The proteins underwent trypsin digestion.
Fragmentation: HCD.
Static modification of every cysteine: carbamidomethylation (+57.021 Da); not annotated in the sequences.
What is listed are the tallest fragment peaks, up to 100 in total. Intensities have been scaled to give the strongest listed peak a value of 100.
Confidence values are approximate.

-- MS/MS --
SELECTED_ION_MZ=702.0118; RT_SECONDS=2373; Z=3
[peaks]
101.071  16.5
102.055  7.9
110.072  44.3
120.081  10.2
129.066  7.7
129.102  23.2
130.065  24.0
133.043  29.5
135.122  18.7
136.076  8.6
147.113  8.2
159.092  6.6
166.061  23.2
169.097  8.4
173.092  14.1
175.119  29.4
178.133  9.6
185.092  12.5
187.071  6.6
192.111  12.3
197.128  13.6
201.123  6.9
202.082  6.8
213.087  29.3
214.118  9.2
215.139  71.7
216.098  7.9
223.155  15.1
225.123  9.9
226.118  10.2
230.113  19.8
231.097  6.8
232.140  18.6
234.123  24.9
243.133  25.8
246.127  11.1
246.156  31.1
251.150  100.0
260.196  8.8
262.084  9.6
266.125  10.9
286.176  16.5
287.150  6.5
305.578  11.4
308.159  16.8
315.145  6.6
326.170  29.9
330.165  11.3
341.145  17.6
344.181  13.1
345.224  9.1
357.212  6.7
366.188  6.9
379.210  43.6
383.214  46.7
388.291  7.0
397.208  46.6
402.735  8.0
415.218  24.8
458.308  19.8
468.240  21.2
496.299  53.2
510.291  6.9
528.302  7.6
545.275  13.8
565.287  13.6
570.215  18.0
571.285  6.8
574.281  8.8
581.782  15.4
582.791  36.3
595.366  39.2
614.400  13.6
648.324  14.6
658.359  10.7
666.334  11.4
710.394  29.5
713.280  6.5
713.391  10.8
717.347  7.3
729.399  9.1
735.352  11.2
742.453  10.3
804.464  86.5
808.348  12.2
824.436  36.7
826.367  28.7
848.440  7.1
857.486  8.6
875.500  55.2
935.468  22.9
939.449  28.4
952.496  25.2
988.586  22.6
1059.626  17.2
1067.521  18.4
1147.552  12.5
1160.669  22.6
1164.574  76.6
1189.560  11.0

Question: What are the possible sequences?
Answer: LHEWTCLPDQNDVIHAR
How sure: 0.90

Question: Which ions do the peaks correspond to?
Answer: {"immonium Q": 101.07, "immonium E": 102.06, "immonium H": 110.07, "immonium C(cam)": 133.04, "immonium W": 159.09, "y1+": 175.12, "y3++": 192.11, "a2+": 223.16, "y2+": 246.16, "b2+": 251.15, "int(LPD)": 326.17, "int(PDQ)": 341.15, "y3-NH3+": 366.19, "y3+": 383.21, "y8-NH3++": 468.24, "y4+": 496.30, "int(PDQND)": 570.22, "y10-NH3++": 574.28, "y10++": 582.79, "y5+": 595.37, "y6+": 710.39, "y7+": 824.44, "y8-NH3+": 935.47, "y8+": 952.50, "y9+": 1067.52, "y10-NH3+": 1147.55, "y10+": 1164.57}